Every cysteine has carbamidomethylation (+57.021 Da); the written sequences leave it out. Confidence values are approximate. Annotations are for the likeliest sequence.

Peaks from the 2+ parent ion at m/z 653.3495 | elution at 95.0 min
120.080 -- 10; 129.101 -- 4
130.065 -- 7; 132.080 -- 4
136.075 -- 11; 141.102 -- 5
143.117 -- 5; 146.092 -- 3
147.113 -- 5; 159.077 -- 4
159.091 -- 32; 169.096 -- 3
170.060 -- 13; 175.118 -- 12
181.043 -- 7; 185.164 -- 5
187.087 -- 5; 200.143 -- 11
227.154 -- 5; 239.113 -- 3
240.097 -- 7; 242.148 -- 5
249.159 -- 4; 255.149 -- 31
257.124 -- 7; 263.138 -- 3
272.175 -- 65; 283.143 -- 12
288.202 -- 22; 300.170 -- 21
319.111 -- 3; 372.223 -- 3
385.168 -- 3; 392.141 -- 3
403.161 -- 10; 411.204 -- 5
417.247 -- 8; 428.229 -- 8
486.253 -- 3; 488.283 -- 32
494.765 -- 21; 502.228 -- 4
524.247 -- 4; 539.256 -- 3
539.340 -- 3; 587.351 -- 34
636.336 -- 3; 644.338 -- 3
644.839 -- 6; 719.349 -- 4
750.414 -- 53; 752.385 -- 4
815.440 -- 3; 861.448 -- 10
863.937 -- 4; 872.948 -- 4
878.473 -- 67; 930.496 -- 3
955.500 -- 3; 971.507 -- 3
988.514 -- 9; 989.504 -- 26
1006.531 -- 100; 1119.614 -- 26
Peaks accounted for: 175.118 -> y1, 288.202 -> y2, 417.247 -> y3, 488.283 -> y4, 587.351 -> y5, 750.414 -> y6, 878.473 -> y7, 1006.531 -> y8, 1119.614 -> y9, 300.170 -> b2, 428.229 -> b3, 719.349 -> b5, 861.448 -> y7-NH3, 988.514 -> y8-H2O, 989.504 -> y8-NH3, 494.765 -> y8-H2O++, 411.204 -> b3-NH3, 539.256 -> b4-NH3, 272.175 -> a2, 644.839 -> precursor-NH3++, 242.148 -> internal LQ, 257.124 -> internal QQ, 263.138 -> internal YV, 136.075 -> imm. Y, 159.091 -> imm. W
Putative peptide: WLQQYVAELR [0.99]
Monoisotopic mass: 1304.6877 Da; Error: -2.5 ppm; Share of listed intensity explained: 73%; Order not fixed by the main ion series: none

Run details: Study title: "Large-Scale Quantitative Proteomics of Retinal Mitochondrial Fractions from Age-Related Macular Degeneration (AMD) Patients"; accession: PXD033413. Taxonomy: Homo sapiens. Proteolysis: trypsin. The experiment used Orbitrap Fusion Lumos as its mass spectrometer.